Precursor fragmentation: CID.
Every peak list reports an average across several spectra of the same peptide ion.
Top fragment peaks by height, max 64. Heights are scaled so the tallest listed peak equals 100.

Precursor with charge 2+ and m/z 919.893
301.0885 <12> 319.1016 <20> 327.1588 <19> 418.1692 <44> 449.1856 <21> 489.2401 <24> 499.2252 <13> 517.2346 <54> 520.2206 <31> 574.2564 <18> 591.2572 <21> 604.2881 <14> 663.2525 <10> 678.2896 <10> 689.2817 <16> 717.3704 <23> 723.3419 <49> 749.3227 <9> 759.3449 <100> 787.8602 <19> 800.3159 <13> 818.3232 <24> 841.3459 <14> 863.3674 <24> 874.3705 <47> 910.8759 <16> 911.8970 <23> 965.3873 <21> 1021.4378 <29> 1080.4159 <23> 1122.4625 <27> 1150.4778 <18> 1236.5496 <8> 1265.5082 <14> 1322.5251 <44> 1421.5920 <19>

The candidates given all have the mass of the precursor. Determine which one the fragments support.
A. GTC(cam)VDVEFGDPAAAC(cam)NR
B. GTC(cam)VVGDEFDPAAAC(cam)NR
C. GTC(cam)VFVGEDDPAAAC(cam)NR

Pick B, GTC(cam)VVGDEFDPAAAC(cam)NR. Series b and y, matched ions: 10 for A, 18 for B and 10 for C.

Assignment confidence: 0.99
Fragment assignments:
449.1856 → y3
520.2206 → y4
591.2572 → y5
759.3449 → y7
874.3705 → y8
1021.4378 → y9
1150.4778 → y10
1265.5082 → y11
1322.5251 → y12
1421.5920 → y13
319.1016 → b3
418.1692 → b4
517.2346 → b5
574.2564 → b6
689.2817 → b7
818.3232 → b8
965.3873 → b9
1080.4159 → b10
301.0885 → b3-H2O
499.2252 → b5-H2O
800.3159 → b8-H2O
489.2401 → a5
910.8759 → p-H2O++